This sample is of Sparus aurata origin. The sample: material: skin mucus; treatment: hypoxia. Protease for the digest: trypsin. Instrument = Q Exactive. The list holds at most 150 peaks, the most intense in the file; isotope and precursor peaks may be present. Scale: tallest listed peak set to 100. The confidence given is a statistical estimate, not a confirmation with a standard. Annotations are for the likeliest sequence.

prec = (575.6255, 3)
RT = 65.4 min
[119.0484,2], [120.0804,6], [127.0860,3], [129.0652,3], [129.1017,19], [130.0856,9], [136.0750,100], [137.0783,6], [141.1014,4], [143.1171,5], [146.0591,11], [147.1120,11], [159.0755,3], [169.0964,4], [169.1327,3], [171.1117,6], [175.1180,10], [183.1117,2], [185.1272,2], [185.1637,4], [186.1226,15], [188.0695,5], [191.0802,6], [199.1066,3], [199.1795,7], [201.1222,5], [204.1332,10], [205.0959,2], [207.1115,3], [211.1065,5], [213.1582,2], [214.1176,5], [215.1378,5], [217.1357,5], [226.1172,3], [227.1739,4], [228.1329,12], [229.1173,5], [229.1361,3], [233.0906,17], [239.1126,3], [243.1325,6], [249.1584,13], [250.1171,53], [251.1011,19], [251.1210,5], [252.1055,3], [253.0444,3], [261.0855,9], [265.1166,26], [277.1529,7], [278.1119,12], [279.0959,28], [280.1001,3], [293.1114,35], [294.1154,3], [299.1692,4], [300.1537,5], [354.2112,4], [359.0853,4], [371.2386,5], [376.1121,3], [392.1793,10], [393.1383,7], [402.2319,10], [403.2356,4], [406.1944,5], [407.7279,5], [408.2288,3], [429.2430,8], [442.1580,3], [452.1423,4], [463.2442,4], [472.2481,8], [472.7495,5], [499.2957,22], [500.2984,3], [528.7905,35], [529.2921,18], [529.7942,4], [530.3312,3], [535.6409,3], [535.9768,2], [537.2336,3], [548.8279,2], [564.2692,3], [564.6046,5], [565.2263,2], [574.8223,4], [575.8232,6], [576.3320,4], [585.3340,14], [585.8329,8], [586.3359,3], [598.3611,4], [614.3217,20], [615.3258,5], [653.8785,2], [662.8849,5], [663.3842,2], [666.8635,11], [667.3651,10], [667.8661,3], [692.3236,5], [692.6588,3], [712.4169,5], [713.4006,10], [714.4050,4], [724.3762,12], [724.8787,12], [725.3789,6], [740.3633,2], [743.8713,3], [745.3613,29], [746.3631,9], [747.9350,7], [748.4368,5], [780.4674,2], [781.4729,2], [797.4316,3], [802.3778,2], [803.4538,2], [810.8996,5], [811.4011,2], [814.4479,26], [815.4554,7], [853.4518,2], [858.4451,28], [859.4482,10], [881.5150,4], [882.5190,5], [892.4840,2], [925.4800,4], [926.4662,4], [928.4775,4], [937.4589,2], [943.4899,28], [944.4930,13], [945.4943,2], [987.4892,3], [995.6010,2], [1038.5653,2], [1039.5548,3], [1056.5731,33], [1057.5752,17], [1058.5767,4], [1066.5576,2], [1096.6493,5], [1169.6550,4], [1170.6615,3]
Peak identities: {"147.1120": "y1", "204.1332": "y2", "429.2430": "y4", "713.4006": "y7", "814.4479": "y8", "407.7279": "y8++", "943.4899": "y9", "472.2481": "y9++", "1056.5731": "y10", "528.7905": "y10++", "1169.6550": "y11", "585.3340": "y11++", "666.8635": "y12++", "724.3762": "y13++", "278.1119": "b2", "393.1383": "b3", "129.1017": "y1-H2O", "130.0856": "y1-NH3", "186.1226": "y2-H2O", "925.4800": "y9-H2O", "926.4662": "y9-NH3", "463.2442": "y9-H2O++", "1038.5653": "y10-H2O", "1039.5548": "y10-NH3", "261.0855": "b2-NH3", "376.1121": "b3-NH3", "250.1171": "a2", "141.1014": "AP-CO internal", "159.0755": "TG internal", "169.0964": "AP internal", "199.1795": "IL-CO internal", "215.1378": "LE-CO internal", "226.1172": "PQ internal", "227.1739": "IL internal", "243.1325": "LE internal", "249.1584": "YI-CO internal", "251.1011": "YD-CO internal", "277.1529": "YI internal", "279.0959": "YD internal", "392.1793": "DYI internal", "442.1580": "YDY internal", "136.0750": "Y immonium", "137.0783": "Y immonium isotope", "251.1210": "a2 isotope", "252.1055": "YD-CO internal isotope", "280.1001": "YD internal isotope", "408.2288": "y8++ isotope", "472.7495": "y9++ isotope", "529.2921": "y10++ isotope", "529.7942": "y10++ 2nd isotope", "585.8329": "y11++ isotope", "586.3359": "y11++ 2nd isotope", "667.3651": "y12++ isotope", "667.8661": "y12++ 2nd isotope", "714.4050": "y7 isotope", "724.8787": "y13++ isotope", "725.3789": "y13++ 2nd isotope", "815.4554": "y8 isotope", "944.4930": "y9 isotope", "945.4943": "y9 2nd isotope", "1057.5752": "y10 isotope", "1058.5767": "y10 2nd isotope", "1170.6615": "y11 isotope"}
Match: NYDYILETGRAPQGK
How sure: 0.99
Competing matches: none
Chemical formula: C76H117N21O25
Calculated mass: 1723.8529 Da
Backbone bonds with an ion: 10 of 14
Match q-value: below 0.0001
Protein match: Glycine N-methyltransferase (GNMT, A0A671WPK4)
Location: 179-193
Measured neutral mass: 1723.855 Da